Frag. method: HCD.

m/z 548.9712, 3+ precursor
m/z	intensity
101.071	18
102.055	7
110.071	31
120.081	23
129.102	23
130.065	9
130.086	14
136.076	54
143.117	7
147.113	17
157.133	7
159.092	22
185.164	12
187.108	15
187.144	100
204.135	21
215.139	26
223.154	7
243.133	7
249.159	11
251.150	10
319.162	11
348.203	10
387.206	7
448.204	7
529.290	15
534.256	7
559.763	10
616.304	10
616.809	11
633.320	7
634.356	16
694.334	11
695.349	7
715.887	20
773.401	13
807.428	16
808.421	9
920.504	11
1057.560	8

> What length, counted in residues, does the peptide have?
Residues: 14.

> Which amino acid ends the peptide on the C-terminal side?
The residue is lysine (K).

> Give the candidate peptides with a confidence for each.
TLYPLHILFVEDGK (prob. 99%)

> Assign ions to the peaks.
102.06 [imm. E], 110.07 [imm. H], 120.08 [imm. F], 129.10 [y(1)-H2O], 130.09 [y(1)-NH3], 136.08 [imm. Y], 147.11 [y(1)], 187.11 [y(2)-NH3], 187.14 [a(2)], 204.14 [y(2)], 215.14 [b(2)], 223.15 [internal LH-CO], 251.15 [internal LH], 319.16 [y(3)], 348.20 [internal PLH], 448.20 [y(4)], 529.29 [y(9)^2+], 634.36 [y(11)^2+], 694.33 [y(6)], 715.89 [y(12)^2+], 807.43 [y(7)], 920.50 [y(8)], 1057.56 [y(9)]

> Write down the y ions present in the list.
y1, y2, y3, y4, y6, y7, y8, y9, y11 and y12.

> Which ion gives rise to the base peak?
You are looking at a(2) at m/z 187.144, which corresponds to the first 2 residues (TL), charge 1+, minus CO.

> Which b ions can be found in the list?
b2.